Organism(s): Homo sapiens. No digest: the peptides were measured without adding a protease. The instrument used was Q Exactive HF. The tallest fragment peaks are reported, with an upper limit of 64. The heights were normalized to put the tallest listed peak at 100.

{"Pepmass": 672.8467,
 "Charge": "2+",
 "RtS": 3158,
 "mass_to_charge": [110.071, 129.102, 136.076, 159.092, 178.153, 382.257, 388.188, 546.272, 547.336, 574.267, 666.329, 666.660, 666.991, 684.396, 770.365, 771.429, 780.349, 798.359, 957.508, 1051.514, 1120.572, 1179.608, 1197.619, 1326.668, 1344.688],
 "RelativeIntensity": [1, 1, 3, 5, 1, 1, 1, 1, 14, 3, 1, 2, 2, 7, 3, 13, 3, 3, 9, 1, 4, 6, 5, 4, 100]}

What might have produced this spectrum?
[-17.0265]-QLYWSHPRKF [almost certain, 99%]

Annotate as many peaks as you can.
110.071 [imm(H)] | 136.076 [imm(Y)] | 159.092 [imm(W)] | 382.257 [internal PRK] | 388.188 [b3] | 546.272 [a4] | 547.336 [y4] | 574.267 [b4] | 684.396 [y5] | 770.365 [a6] | 771.429 [y6] | 780.349 [b6-H2O] | 798.359 [b6] | 957.508 [y7] | 1051.514 [b8] | 1120.572 [y8] | 1179.608 [b9] | 1344.688 [p]

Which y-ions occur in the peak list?
y4, y5, y6, y7 and y8.

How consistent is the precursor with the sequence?
Compared with the calculated m/z (672.8460), the error amounts to +1.0 ppm.

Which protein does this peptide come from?
Small ribosomal subunit protein uS14 (RPS29, P62273), residues 5 to 14.